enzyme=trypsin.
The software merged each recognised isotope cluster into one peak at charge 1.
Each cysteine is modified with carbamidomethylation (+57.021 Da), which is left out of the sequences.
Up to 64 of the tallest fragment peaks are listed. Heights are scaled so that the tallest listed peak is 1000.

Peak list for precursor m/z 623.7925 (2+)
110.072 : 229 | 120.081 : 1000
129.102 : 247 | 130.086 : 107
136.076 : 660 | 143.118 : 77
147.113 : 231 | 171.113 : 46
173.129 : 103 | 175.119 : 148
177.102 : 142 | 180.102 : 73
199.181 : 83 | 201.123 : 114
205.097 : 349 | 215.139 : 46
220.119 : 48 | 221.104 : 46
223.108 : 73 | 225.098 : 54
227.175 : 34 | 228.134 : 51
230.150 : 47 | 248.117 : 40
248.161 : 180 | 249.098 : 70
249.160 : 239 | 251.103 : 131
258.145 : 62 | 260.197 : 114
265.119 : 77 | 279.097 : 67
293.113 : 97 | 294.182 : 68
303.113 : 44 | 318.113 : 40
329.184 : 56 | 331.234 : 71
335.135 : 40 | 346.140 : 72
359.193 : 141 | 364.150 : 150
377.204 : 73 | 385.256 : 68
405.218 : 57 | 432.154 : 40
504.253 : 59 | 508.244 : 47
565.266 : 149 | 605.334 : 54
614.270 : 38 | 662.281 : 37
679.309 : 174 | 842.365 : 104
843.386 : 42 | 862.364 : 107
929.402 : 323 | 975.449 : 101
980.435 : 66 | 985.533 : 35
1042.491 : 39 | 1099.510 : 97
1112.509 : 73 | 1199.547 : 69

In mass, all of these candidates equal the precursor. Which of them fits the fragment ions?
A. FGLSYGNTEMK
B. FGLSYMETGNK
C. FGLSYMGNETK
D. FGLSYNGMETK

Answer: D
Ion matches (b and y): 9 for A, 8 for B, 10 for C and 12 for D.

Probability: 99%
Marked peaks:
immonium F 120.08
immonium Y 136.08
b2 205.10
y8 929.40
y1-H2O 129.10
y1 147.11
y2 248.16
y6 679.31
y5 565.27
a2 177.10
y3-H2O 359.19
internal SY 251.10
internal LS 201.12
y1-NH3 130.09
y7 842.37
internal LS-CO 173.13
y10 1099.51
internal GL-CO 143.12
y3 377.20
internal SY-CO 223.11
internal GLS 258.15
b4 405.22
y4 508.24
y2-H2O 230.15
internal GL 171.11
internal NGM 303.11
internal GME 318.11
internal NGME 432.15
internal YNG 335.14
y9 1042.49
y6-NH3 662.28